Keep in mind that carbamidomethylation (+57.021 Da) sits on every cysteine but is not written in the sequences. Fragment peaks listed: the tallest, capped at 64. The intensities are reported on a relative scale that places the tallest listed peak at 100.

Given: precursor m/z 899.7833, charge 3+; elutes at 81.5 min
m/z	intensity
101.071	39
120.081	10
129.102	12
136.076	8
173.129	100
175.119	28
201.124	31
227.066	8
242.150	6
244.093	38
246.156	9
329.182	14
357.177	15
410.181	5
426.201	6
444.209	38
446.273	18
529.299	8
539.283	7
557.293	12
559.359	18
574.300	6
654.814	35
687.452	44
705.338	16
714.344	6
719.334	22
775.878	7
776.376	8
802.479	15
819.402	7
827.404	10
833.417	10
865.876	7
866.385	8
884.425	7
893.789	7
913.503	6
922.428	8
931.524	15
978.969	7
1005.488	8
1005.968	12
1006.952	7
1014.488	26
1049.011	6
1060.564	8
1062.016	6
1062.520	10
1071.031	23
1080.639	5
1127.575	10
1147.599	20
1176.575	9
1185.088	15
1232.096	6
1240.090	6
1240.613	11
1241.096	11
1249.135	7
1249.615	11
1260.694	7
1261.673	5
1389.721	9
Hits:
1. SLQDIIAILGMDELSEEDKLTVAR, carrying a calcium ion in place of two protons (+37.947 Da) at an undetermined site	probable
Precursor neutral mass: 2696.328 Da
Peak identities: imm. Q 101.071; a2 173.129; y1 175.119; b2 201.124; LQ internal 242.150; QD internal 244.093; y2 246.156; b3 329.182; LQD internal 357.177; b4-18 426.201; b4 444.209; y4 446.273; a5 529.299; b5-18 539.283; b5 557.293; y5 559.359; y10^2+ 574.300; y6 687.452; y7 802.479; y15^2+ 865.876; y15^2+ 13C 866.385; p-18^3+ 893.789; y8-18 913.503; y16^2+ 922.428; y8 931.524; y17^2+ 978.969; y18-18^2+ 1005.488; y18-17^2+ 1005.968; y18^2+ 1014.488; y9 1060.564; y19-18^2+ 1062.016; y19-17^2+ 1062.520; y19^2+ 1071.031; y20^2+ 1127.575; y10 1147.599; y21-17^2+ 1176.575; y21^2+ 1185.088; y22-17^2+ 1240.613; y11 1260.694; y12 1389.721

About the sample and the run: The protein sample was treated with trypsin for digestion. Acquisition details: instrument Q Exactive Plus, fragmentation HCD.